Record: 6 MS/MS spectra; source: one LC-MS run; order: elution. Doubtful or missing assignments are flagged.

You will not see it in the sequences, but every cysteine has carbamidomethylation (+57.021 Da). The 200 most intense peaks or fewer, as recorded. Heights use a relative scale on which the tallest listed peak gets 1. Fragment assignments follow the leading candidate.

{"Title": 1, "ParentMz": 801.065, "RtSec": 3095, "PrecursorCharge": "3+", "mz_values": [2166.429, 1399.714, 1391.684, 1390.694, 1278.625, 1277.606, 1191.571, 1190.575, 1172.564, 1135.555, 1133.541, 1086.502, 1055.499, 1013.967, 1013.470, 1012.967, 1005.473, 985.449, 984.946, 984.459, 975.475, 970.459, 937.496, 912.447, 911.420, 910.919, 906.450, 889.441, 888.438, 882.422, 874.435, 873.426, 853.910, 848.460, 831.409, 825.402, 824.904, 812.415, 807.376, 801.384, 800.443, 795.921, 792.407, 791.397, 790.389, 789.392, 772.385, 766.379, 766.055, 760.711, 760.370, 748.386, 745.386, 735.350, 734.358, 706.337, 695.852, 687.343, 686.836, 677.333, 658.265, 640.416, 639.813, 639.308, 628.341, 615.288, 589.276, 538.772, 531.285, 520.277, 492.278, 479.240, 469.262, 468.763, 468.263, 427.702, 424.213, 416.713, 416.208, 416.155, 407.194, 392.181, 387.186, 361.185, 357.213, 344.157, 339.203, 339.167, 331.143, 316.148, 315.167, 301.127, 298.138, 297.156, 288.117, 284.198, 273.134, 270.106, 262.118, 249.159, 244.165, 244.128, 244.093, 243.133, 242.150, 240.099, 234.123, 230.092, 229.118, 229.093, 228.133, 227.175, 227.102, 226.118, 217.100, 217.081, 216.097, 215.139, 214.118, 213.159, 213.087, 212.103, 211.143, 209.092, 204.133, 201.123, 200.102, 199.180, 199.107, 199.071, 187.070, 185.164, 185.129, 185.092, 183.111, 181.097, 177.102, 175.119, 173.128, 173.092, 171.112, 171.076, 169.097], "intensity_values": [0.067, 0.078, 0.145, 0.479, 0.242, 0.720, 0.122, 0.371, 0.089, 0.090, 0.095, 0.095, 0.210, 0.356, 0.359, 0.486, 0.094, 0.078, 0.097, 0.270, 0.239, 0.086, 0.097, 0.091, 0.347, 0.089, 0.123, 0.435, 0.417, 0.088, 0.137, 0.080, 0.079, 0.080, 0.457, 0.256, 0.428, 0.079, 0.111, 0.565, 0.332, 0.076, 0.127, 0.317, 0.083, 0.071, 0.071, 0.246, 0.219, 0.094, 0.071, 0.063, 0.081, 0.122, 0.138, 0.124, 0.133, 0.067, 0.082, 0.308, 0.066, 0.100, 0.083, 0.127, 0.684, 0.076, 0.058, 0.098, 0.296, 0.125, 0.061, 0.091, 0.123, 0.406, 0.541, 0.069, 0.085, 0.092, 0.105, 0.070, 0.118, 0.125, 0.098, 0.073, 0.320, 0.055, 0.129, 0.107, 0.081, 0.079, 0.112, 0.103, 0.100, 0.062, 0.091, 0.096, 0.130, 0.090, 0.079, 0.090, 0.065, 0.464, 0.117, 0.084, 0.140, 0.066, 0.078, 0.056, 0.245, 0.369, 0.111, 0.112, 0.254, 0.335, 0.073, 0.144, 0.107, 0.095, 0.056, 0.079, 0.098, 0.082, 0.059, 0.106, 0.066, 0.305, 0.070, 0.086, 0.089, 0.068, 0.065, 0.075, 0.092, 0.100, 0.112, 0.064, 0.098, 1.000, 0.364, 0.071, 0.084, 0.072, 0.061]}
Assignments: no assignments
Peptide call: no reliable match

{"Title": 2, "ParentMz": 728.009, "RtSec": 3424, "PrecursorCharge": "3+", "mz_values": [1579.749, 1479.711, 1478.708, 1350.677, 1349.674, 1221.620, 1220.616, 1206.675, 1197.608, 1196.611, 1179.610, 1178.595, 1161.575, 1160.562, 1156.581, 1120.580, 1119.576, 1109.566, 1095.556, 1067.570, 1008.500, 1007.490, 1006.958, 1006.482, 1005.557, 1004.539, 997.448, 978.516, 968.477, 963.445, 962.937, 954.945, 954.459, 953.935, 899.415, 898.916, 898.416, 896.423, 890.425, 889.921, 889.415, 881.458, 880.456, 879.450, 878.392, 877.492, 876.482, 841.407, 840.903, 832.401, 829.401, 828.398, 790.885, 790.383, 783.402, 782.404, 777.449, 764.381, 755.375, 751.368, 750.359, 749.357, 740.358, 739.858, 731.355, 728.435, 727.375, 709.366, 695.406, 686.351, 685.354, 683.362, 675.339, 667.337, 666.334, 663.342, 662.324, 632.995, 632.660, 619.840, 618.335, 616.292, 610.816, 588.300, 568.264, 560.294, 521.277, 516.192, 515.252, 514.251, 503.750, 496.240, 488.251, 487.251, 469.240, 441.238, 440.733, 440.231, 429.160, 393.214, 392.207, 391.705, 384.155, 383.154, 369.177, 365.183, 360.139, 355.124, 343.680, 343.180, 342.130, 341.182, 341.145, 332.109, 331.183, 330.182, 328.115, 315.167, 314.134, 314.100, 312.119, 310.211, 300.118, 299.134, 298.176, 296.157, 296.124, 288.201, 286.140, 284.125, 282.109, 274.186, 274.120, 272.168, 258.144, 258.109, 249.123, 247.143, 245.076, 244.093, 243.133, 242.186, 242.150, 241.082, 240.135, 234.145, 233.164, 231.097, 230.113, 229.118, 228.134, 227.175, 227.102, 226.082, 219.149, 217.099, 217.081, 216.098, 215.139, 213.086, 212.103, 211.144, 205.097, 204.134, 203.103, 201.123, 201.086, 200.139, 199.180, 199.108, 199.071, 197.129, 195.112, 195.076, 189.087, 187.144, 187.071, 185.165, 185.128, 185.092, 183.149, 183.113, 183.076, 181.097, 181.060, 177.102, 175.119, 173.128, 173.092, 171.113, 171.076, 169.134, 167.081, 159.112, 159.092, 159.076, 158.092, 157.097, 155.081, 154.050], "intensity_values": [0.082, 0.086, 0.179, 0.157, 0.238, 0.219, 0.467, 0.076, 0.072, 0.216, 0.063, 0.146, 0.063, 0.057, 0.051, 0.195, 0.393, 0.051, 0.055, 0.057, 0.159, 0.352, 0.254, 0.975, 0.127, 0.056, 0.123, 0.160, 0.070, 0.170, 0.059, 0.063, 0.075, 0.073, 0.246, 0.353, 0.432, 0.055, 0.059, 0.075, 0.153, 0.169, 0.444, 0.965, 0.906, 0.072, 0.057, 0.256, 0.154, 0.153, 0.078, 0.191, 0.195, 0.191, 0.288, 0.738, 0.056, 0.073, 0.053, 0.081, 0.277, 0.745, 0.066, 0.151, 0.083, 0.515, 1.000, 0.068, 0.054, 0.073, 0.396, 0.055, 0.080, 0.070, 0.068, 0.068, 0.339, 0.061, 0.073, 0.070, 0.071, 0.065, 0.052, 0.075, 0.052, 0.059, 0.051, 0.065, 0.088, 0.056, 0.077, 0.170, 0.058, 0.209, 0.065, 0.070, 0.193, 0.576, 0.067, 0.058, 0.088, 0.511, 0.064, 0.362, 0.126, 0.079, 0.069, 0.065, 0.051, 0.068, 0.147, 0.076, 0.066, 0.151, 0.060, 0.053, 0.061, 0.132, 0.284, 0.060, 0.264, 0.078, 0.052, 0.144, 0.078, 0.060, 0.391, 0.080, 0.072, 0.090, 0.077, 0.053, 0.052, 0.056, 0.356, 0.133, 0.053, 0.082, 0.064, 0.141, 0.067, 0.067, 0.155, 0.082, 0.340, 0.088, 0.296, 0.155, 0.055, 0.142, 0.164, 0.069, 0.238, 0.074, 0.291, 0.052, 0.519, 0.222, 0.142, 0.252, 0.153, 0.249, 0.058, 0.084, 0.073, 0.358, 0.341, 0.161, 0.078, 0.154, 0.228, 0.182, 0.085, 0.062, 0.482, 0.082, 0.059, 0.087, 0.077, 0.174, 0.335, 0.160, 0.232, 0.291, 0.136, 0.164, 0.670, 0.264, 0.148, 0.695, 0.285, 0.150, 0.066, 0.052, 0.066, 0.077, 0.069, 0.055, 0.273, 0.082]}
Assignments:
  175.119 y1
  274.186 y2
  515.252 y5
  662.324 y6
  749.357 y7
  878.392 y8
  1006.482 y9
  503.750 y9++
  1119.576 y10
  560.294 y10++
  1220.616 y11
  610.816 y11++
  1349.674 y12
  675.339 y12++
  1478.708 y13
  739.858 y13++
  1579.749 y14
  790.383 y14++
  840.903 y15++
  898.416 y16++
  962.937 y17++
  171.113 b2
  258.144 b3
  158.092 y1-NH3
  249.123 y5-H2O++
  731.355 y7-H2O
  666.334 y12-H2O++
  832.401 y15-NH3++
  889.415 y16-H2O++
  953.935 y17-H2O++
  997.448 y18-H2O++
  240.135 b3-H2O
  369.177 b4-H2O
  314.100 SED-H2O internal
  332.109 SED internal
  341.145 D(-18.01)GSV internal
  342.130 TEE-H2O internal
  360.139 TEE internal
  740.358 y13++ M+1
  750.359 y7 M+1
  751.368 y7 M+2
  790.885 y14++ M+1
  841.407 y15++ M+1
  889.921 y16-H2O++ M+1
  890.425 y16-H2O++ M+2
  898.916 y16++ M+1
  899.415 y16++ M+2
  1007.490 y9 M+1
  1008.500 y9 M+2
  1120.580 y10 M+1
  1221.620 y11 M+1
  1350.677 y12 M+1
  1479.711 y13 M+1
Peptide call: GLSEDTTEETLKESFD(-18.01)GSVR
Estimated probability: 0.60
Lower-ranked matches: GLSEDTTEETLKESFDGS(-18.01)VR 0.25; anything else 0.15
Protein's organism: Homo sapiens

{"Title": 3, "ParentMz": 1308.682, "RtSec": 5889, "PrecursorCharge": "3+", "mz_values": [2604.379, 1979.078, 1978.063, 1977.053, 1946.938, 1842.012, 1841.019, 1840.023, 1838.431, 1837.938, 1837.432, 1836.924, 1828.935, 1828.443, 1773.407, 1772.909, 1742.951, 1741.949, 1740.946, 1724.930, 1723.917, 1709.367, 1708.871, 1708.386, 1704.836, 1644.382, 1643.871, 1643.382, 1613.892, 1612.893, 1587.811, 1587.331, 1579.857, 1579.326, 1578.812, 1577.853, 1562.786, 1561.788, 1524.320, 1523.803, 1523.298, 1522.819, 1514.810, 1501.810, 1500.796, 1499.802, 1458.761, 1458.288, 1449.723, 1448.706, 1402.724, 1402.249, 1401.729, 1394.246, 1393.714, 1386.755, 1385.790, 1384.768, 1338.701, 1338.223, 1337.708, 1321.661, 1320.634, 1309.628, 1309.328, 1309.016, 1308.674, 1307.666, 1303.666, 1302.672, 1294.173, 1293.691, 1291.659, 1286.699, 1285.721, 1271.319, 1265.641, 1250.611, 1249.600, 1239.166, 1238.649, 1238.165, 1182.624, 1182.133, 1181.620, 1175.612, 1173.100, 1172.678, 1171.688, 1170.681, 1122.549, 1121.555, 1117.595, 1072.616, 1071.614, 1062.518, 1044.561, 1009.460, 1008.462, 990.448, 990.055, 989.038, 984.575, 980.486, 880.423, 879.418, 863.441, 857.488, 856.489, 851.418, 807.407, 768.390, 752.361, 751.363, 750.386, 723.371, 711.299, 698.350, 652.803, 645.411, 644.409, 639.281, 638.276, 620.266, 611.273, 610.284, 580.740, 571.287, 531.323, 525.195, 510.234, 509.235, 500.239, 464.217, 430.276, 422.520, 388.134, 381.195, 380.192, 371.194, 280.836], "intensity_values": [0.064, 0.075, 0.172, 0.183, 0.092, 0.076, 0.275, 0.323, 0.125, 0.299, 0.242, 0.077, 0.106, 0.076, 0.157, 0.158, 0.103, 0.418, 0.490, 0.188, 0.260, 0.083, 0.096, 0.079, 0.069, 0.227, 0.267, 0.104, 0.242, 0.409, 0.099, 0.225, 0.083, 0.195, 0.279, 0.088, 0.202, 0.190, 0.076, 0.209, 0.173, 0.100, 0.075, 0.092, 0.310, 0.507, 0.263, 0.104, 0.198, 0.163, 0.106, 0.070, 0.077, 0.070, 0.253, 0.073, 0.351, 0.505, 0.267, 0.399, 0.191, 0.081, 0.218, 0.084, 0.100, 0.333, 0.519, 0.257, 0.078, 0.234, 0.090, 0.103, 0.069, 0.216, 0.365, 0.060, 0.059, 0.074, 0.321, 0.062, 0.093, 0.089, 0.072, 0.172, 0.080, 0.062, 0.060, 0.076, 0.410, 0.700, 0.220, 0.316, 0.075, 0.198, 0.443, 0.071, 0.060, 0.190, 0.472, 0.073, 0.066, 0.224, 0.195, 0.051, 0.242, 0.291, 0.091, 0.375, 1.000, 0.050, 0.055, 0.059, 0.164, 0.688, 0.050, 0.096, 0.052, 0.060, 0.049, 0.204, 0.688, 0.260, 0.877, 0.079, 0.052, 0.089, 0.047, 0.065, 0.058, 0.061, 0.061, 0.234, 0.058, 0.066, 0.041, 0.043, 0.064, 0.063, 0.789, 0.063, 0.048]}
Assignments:
  430.276 y4
  531.323 y5
  644.409 y6
  856.489 y8
  984.575 y9
  1071.614 y10
  1170.681 y11
  1285.721 y12
  1384.768 y13
  1499.802 y14
  1612.893 y15
  1740.946 y16
  1840.023 y17
  1977.053 y18
  989.038 y18++
  1117.595 y20++
  1182.133 y21++
  1238.649 y22++
  2604.379 y23
  1302.672 y23++
  1338.223 y24++
  1402.249 y25++
  1458.761 y26++
  1523.298 y27++
  1587.331 y28++
  1643.871 y29++
  1708.386 y30++
  1772.909 y31++
  1837.432 y32++
  380.192 b3
  509.235 b4
  638.276 b5
  751.363 b6
  879.418 b7
  1008.462 b8
  1121.555 b9
  1249.600 b10
  1320.634 b11
  1448.706 b12
  1561.788 b13
  1723.917 y16-NH3
  1044.561 y19-NH3++
  1173.100 y21-H2O++
  1293.691 y23-H2O++
  1294.173 y23-NH3++
  1393.714 y25-NH3++
  1514.810 y27-NH3++
  1578.812 y28-NH3++
  1828.443 y32-H2O++
  620.266 b5-H2O
  990.448 b8-H2O
  610.284 a5
  723.371 a6
  1308.674 p+++
  371.194 EIQ internal
  388.134 EEE internal
  525.195 HEEE internal
  381.195 b3 M+1
  510.234 b4 M+1
  639.281 b5 M+1
  645.411 y6 M+1
  752.361 b6 M+1
  857.488 y8 M+1
  880.423 b7 M+1
  1009.460 b8 M+1
  1072.616 y10 M+1
  1122.549 b9 M+1
  1171.688 y11 M+1
  1182.624 y21++ M+1
  1250.611 b10 M+1
  1309.016 p+++ M+1
  1500.796 y14 M+1
  1501.810 y14 M+2
  1523.803 y27++ M+1
  1562.786 b13 M+1
  1579.326 y28-NH3++ M+1
  1613.892 y15 M+1
  1644.382 y29++ M+1
  1724.930 y16-NH3 M+1
  1741.949 y16 M+1
  1742.951 y16 M+2
  1773.407 y31++ M+1
  1828.935 y32-H2O++ M+1
  1837.938 y32++ M+1
  1838.431 y32++ M+2
  1841.019 y17 M+1
  1842.012 y17 M+2
  1978.063 y18 M+1
  1979.078 y18 M+2
Peptide call: LHEEEIQELQAQIQ(+0.98)EQHVQIDVDVSKPDLTAALR
Estimated probability: 0.70
Lower-ranked matches: LHEEEIQELQAQIQEQ(+0.98)HVQIDVDVSKPDLTAALR 0.15; anything else 0.15
Protein's organism: Homo sapiens

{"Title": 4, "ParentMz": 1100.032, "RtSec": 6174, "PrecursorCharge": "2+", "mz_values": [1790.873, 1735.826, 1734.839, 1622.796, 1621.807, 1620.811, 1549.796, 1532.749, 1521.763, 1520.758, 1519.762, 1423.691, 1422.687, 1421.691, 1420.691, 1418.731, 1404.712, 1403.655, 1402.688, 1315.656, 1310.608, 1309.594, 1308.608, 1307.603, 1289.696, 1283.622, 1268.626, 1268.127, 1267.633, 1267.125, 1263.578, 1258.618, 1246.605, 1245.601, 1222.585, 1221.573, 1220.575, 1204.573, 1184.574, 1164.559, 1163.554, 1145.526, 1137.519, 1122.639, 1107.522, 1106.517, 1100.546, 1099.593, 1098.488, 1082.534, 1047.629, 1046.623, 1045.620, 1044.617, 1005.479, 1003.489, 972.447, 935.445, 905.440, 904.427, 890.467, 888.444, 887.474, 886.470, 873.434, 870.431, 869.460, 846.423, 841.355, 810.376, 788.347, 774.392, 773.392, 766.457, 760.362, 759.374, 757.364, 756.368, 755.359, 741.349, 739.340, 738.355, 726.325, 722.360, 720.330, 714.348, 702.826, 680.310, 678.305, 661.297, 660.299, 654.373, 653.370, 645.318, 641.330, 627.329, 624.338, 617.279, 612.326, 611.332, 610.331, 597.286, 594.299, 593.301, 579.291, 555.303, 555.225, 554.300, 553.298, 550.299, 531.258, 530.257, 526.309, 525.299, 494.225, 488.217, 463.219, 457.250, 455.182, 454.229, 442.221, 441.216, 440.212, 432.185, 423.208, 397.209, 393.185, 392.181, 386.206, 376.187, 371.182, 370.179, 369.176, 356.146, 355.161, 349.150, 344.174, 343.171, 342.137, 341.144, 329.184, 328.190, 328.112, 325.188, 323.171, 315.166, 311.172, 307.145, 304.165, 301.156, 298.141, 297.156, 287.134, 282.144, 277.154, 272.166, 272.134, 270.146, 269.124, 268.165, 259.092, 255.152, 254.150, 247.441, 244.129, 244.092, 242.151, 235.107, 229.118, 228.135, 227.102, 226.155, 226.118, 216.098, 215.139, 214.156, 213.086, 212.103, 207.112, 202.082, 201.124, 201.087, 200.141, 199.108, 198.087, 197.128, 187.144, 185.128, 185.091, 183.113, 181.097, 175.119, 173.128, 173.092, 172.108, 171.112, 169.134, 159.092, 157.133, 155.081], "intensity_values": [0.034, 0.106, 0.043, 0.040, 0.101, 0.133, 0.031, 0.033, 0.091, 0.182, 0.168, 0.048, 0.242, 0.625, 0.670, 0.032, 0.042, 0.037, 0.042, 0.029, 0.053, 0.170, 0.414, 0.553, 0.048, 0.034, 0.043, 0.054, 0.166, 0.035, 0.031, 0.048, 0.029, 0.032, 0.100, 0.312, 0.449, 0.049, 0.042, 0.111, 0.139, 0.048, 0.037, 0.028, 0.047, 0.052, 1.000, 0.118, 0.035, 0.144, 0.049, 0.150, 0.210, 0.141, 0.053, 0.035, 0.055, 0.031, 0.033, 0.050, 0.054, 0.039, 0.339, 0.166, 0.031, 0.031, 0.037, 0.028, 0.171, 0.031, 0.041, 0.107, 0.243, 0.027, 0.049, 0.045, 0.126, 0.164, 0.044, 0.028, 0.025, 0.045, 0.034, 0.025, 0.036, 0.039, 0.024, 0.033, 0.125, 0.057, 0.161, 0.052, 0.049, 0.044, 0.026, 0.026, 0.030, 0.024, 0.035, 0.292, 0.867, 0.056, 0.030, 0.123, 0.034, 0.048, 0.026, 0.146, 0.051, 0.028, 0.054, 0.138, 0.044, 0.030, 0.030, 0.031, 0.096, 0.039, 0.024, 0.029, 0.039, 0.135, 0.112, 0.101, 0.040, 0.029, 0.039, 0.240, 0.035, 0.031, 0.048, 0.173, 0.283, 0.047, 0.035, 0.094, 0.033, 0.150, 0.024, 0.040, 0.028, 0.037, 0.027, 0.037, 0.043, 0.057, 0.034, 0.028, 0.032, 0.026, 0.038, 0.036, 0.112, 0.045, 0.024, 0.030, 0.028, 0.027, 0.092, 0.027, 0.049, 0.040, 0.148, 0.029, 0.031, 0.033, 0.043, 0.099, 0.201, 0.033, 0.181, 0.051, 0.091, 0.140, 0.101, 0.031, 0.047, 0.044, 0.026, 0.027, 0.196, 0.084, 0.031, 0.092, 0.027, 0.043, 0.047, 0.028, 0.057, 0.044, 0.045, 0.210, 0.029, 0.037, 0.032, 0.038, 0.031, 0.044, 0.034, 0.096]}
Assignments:
  175.119 y1
  272.134 y2
  343.171 y3
  610.331 y6
  773.392 y7
  1309.594 y13
  904.427 y18++
  229.118 b2
  392.181 b3
  463.219 b4
  678.305 b6
  890.467 b8
  593.301 y6-NH3
  756.368 y7-NH3
  702.826 y14-H2O++
  660.299 b6-H2O
  759.374 b7-H2O
  873.434 b8-NH3
  201.124 a2
  202.082 SGG internal
  242.151 GIA internal
  268.165 PGI internal
  269.124 ANT-H2O internal
  282.144 IAD(-18.01) internal
  287.134 ANT internal
  297.156 NTV-H2O internal
  315.166 NTV internal
  349.150 YAN internal
  386.206 ANTV internal
  344.174 y3 M+1
  393.185 b3 M+1
  594.299 y6-NH3 M+1
  611.332 y6 M+1
  661.297 b6-H2O M+1
  774.392 y7 M+1
  1310.608 y13 M+1
Peptide call: DLYANTVLSGGSTM(+15.99)YPGIAD(-18.01)R
Estimated probability: 0.40
Lower-ranked matches: anything else 0.60

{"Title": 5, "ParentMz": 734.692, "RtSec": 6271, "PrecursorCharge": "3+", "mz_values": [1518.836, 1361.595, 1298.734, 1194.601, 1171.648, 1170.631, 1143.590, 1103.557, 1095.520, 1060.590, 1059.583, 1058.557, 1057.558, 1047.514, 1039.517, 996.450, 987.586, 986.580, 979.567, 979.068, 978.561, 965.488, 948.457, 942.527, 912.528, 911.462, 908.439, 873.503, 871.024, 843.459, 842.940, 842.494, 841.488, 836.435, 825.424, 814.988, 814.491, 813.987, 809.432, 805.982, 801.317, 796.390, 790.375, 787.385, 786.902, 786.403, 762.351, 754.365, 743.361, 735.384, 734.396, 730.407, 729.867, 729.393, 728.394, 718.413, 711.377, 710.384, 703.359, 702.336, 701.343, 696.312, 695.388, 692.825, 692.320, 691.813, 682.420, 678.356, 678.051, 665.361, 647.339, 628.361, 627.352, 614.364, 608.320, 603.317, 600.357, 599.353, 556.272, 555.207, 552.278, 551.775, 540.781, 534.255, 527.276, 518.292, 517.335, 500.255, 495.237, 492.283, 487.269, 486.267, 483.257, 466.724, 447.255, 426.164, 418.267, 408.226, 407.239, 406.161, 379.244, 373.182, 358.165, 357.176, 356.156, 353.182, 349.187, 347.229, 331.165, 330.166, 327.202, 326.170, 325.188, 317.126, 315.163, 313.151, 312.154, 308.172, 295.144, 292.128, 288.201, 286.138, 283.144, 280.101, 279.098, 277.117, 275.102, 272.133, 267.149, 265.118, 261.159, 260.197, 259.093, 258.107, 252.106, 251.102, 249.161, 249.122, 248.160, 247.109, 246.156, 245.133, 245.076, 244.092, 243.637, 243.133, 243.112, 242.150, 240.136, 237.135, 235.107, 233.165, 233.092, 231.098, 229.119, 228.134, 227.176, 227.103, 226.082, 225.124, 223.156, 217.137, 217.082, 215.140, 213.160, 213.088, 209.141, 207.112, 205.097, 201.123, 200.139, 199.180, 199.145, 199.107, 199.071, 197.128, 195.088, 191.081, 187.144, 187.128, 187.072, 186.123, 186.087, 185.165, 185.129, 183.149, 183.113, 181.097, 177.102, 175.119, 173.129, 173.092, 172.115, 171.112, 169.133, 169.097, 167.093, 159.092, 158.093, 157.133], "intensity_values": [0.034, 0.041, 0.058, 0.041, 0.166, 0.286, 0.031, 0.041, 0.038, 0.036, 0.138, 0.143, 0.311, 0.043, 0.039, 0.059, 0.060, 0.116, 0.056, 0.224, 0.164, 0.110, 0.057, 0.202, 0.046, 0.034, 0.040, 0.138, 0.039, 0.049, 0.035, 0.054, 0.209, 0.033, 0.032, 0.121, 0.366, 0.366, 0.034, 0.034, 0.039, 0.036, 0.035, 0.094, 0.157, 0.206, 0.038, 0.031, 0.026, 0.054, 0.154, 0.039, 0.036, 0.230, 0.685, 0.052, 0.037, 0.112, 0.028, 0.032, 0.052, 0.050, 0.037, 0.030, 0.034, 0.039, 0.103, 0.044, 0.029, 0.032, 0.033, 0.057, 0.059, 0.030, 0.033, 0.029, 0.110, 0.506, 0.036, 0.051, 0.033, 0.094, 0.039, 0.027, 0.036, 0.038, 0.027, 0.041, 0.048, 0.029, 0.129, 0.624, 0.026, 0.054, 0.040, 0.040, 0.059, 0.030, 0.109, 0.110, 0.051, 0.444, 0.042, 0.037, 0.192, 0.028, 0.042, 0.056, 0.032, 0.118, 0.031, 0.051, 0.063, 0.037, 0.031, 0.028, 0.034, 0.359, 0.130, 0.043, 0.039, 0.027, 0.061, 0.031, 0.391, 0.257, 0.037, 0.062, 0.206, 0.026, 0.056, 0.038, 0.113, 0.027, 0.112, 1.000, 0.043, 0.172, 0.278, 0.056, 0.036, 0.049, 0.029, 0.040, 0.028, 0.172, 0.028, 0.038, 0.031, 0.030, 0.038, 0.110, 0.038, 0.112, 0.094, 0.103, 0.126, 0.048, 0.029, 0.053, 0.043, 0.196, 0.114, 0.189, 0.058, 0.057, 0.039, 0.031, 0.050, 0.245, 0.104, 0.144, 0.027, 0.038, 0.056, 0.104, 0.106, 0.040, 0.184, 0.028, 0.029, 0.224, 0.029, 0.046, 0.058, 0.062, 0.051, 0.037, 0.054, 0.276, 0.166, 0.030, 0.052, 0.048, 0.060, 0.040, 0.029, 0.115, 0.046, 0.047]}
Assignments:
  175.119 y1
  272.133 y2
  373.182 y3
  486.267 y4
  243.637 y4++
  599.353 y5
  728.394 y6
  841.488 y7
  942.527 y8
  1057.558 y9
  1170.631 y10
  1298.734 y11
  1518.836 y13
  279.098 b2
  426.164 b3
  555.207 b4
  1361.595 b11
  158.093 y1-NH3
  356.156 y3-NH3
  710.384 y6-H2O
  711.377 y6-NH3
  251.102 a2
  312.154 ITD(-18.01) internal
  330.166 IDT internal
  349.187 YGK internal
  406.161 FEE internal
  252.106 a2 M+1
  280.101 b2 M+1
  487.269 y4 M+1
  600.357 y5 M+1
  729.393 y6 M+1
  842.494 y7 M+1
  1058.557 y9 M+1
Peptide call: DYFEEYGKIDTIEIITD(-18.01)R
Estimated probability: 0.80
Lower-ranked matches: DYFEEYGKIDTIEIIT(-18.01)DR 0.10
Protein's organism: Homo sapiens

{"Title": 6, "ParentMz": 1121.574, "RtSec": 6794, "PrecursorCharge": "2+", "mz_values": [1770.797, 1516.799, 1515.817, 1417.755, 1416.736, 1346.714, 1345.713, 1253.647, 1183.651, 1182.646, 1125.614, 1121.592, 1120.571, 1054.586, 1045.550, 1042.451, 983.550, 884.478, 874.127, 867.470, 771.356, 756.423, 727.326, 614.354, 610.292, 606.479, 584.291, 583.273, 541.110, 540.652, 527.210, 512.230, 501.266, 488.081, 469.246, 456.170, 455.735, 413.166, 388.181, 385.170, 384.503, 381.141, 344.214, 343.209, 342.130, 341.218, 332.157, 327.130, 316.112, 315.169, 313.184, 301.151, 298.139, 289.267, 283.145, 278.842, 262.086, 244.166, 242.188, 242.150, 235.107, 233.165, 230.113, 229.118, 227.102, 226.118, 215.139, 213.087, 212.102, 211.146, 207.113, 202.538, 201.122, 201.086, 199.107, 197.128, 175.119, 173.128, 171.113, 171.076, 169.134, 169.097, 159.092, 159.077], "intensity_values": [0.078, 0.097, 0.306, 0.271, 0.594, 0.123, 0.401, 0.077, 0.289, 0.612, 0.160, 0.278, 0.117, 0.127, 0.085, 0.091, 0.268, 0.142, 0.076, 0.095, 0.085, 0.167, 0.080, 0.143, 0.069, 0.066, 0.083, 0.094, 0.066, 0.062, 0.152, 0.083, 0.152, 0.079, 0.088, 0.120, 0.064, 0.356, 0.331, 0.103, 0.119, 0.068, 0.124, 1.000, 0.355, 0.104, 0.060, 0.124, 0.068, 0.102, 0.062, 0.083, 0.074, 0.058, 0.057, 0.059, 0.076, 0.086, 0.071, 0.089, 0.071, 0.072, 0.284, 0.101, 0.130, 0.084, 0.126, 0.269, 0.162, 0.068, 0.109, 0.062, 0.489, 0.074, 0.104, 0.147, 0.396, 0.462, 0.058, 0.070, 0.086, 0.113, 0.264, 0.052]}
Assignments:
  301.151 y3
  388.181 y4
  501.266 y5
  614.354 y6
  756.423 y8
  884.478 y9
  983.550 y10
  1054.586 y11
  1125.614 y12
  1182.646 y13
  1345.713 y14
  1416.736 y15
  1515.817 y16
  201.122 b2
  315.169 b3
  727.326 b7
  226.118 y2-H2O
  227.102 y2-NH3
  283.145 y3-H2O
  867.470 y9-NH3
  298.139 b3-NH3
  173.128 a2
  171.113 AV internal
  201.086 EA internal
  207.113 AY-CO internal
  212.102 NP internal
  213.087 PD internal
  235.107 AY internal
  242.150 AVA internal
  316.112 DEA internal
  327.130 NPD internal
  342.130 PDE internal
  413.166 PDEA internal
  456.170 NPDE internal
  512.230 PDEAV internal
  583.273 PDEAVA internal
  1183.651 y13 M+1
  1346.714 y14 M+1
Peptide call: SINPDEAVAYGAAVQAAILSGD(-18.01)K
Estimated probability: 0.85
Lower-ranked matches: anything else 0.15
Modifications: dehydration on D22 | Protein's organism: Homo sapiens

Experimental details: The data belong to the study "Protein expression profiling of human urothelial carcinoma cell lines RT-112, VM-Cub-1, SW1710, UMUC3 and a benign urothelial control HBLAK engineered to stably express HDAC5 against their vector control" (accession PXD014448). The sample is from Homo sapiens. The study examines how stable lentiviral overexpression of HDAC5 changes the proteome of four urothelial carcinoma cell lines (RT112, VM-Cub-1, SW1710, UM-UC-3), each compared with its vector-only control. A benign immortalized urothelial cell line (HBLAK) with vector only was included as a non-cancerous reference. Enzyme used for proteolysis: trypsin. Recorded with HCD fragmentation (instrument: Q Exactive).